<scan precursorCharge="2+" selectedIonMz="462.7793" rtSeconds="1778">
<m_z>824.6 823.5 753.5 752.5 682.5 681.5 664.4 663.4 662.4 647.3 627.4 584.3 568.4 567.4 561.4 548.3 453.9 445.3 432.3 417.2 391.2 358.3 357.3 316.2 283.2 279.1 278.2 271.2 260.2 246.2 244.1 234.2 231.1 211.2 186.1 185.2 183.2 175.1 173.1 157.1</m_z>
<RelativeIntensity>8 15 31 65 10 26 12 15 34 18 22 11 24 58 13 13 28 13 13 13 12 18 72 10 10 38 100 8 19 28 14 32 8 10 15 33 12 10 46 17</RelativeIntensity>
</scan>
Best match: TAANPLPIK - near certain
Molecular formula: C42H73N11O12 | Monoisotopic mass: 923.5440 Da | Error: +0.0 ppm | Cleavages seen: 6 of 8 | Precursor neutral mass: 923.544 Da | Order taken from the database: P5-L6, I8-K9
Marked peaks: b2 (173.1), b3 (244.1), y2 (260.2), y3 (357.3), prec-H2O++ (453.9), y5 (567.4), b7-H2O (647.3), y6 (681.5), y6 M+1 (682.5), y7 (752.5), y7 M+1 (753.5), y8 (823.5), y8 M+1 (824.6)

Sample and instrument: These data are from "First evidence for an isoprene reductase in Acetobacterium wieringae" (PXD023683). Sample conditions: organism: enrichment culture (Acetobacterium wieringae and Comamonas sp.); material: cells; medium: H2/bicarbonate minimal medium; treatment: no isoprene; time: 10 days. The peptides result from digestion with trypsin. Spectra were acquired by HCD fragmentation; the instrument was Orbitrap Fusion Lumos. Fragments were measured at unit resolution, so match them within 0.5 m/z.